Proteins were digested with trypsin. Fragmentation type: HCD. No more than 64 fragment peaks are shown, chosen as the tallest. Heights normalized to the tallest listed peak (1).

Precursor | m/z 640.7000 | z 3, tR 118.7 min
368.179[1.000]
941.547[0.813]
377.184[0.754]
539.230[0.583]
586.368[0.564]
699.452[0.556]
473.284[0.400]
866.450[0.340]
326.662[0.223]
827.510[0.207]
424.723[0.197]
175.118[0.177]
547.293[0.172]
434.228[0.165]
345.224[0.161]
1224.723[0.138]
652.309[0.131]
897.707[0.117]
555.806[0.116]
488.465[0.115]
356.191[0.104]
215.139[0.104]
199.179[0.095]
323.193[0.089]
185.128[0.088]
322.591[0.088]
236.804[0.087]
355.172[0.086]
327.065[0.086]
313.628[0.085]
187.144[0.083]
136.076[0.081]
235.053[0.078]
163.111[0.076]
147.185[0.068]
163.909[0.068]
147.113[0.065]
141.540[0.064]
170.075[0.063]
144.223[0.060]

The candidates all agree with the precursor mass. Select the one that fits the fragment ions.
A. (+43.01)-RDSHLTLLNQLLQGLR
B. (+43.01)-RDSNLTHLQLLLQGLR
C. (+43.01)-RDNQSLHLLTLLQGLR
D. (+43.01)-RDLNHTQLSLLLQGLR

Answer A: (+43.01)-RDSHLTLLNQLLQGLR. b and y ion matches: 13 for A, 5 for B, 5 for C and 5 for D.

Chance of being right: 99%
Fragment annotation:
| m/z | ion |
|---|---|
| 368.179 | b(6)-H2O(2+) |
| 941.547 | y(8) |
| 377.184 | b(6)(2+) |
| 539.230 | b(4) |
| 586.368 | y(5) |
| 699.452 | y(6) |
| 473.284 | y(4) |
| 866.450 | b(7) |
| 326.662 | b(5)(2+) |
| 827.510 | y(7) |
| 424.723 | b(7)-H2O(2+) |
| 175.118 | y(1) |
| 547.293 | b(9)(2+) |
| 345.224 | y(3) |
| 652.309 | b(5) |
| 356.191 | int LNQ |
| 215.139 | int LT |
| 187.144 | int LT-CO |